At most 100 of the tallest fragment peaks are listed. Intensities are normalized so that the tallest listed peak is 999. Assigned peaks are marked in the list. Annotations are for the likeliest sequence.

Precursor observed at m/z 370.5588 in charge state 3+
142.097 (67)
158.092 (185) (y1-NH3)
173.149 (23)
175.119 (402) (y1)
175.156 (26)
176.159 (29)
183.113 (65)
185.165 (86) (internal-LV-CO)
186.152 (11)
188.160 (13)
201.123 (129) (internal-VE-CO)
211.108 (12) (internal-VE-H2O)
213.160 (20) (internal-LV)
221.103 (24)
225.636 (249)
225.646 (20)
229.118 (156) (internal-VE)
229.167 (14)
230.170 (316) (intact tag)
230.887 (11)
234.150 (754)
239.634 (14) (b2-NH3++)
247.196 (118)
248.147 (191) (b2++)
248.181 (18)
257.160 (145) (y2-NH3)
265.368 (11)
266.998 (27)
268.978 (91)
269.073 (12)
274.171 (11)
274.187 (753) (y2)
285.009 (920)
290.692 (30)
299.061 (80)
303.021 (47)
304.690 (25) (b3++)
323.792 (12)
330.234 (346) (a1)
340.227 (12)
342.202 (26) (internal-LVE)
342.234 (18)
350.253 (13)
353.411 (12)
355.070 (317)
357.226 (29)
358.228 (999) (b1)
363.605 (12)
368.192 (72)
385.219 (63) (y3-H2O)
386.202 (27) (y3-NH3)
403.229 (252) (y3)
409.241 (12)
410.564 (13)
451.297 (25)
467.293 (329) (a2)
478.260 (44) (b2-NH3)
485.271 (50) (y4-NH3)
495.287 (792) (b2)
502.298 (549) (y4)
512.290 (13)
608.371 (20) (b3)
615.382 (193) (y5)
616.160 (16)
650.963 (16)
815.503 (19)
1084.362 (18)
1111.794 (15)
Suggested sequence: [TMT6plex]-QHLVEVR (confidence 99%)
Modified residues: a TMT 6/10/11-plex tag on the N-terminus; Formula: C46[13C]4H85N14[15N]O13; Precursor error: -0.9 ppm; Explained intensity: 65%; Protein: Cytoplasmic dynein 1 heavy chain 1 (DYNC1H1, Q14204); Location: 3302-3308; Species: Homo sapiens; Precursor neutral mass: 1108.655 Da

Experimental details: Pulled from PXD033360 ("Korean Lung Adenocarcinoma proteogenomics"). The sample comes from Homo sapiens. Sample conditions: material: lung tissue; clinical group: never-smoker lung adenocarcinoma without EGFR or ALK alteration; extract: tryptic peptides, high-pH reversed-phase fraction, global proteome; fraction: 12. Proteins were subjected to digestion with trypsin. The measurements used Q Exactive as the mass spectrometer and HCD for fragmentation.